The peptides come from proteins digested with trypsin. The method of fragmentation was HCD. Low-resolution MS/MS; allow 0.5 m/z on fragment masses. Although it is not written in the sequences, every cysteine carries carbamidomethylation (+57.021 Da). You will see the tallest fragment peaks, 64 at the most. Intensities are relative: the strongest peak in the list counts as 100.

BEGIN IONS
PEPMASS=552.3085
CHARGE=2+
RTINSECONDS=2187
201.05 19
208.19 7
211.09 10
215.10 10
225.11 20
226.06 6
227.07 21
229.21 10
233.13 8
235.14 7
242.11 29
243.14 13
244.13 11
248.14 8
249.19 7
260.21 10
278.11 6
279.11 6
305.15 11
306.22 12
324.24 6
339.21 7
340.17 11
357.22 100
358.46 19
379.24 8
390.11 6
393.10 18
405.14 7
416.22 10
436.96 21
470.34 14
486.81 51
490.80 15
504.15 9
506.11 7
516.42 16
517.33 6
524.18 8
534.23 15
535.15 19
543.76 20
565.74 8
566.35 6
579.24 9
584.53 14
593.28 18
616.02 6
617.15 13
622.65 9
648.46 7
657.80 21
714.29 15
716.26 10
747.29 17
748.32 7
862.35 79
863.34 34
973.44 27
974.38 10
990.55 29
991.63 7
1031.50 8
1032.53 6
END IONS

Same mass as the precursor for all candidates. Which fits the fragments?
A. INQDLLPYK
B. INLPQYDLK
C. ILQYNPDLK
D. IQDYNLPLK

Final answer: D, IQDYNLPLK.

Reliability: 0.99
Ion assignments: y2 260.21 | y4 470.34 | y5 584.53 | y7 862.35 | y8 990.55 | b2 242.11 | y5-H2O 566.35 | y8-NH3 973.44 | y8-H2O++ 486.81 | b2-NH3 225.11 | b5-NH3 617.15 | b3-NH3 or y3-NH3 340.17 | y3 or b3 357.22 | b6 or y6 747.29 | y7 M+1 863.34 | y8-NH3 M+1 974.38 | y8 M+1 991.63